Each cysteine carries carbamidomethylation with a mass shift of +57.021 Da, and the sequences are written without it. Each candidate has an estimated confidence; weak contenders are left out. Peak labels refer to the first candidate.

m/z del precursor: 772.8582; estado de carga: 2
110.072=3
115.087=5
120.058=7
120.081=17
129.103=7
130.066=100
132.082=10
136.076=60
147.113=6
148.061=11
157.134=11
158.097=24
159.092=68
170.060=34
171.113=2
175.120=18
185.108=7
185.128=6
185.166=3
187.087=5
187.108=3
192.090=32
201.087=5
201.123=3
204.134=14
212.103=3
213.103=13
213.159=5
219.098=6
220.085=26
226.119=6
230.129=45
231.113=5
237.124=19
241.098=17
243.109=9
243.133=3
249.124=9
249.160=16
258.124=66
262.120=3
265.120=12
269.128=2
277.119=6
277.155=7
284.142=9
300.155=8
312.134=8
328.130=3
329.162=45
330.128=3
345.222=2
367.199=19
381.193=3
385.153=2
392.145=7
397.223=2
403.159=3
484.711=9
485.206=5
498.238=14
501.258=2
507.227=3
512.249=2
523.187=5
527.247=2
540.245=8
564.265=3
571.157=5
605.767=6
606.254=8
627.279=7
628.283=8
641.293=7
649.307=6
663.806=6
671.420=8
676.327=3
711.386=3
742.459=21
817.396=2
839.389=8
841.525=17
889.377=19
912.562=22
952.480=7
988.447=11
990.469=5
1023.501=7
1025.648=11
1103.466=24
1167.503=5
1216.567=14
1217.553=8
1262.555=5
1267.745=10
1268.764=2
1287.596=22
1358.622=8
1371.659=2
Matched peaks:
y1 +K	147.113
y2 +G	204.134
y3 +Y	367.199
y4 +M	498.238
y5 +E	627.279
y7 +DF	889.377
y8 +V	988.447
y9 +D	1103.466
y10 +L	1216.567
y11 +A	1287.596
y12 +A	1358.622
b2 +WA	258.124
b3 +A	329.162
y1-H2O	129.103
y2-NH3	187.108
a2	230.129
ALD internal	300.155
DVD internal	330.128
DFE internal	392.145
DFEM internal	523.187
imm. F	120.081
imm. Y	136.076
imm. W	159.092
Candidate sequences: {"WAALDVDFEMYGK": 0.99}
PTMs: none
Formula: C72H101N15O21S
Precursor mass error: +0.1 ppm
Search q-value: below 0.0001
Taxon: Paracoccus denitrificans

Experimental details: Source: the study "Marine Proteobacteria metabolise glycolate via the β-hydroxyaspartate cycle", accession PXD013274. This one is from Paracoccus denitrificans PD1222. The study asks how marine Proteobacteria assimilate glyoxylate derived from glycolate, and proposes the β-hydroxyaspartate cycle. The proteome of Paracoccus denitrificans grown on glycolate was compared with growth on succinate, with four replicate cultures per carbon source. The sample: strain: PD1222; material: cells; time: mid-exponential phase; extract: SDS lysate, tryptic peptides (SP3). The enzyme used for digestion was trypsin. The measurements were made on Q Exactive.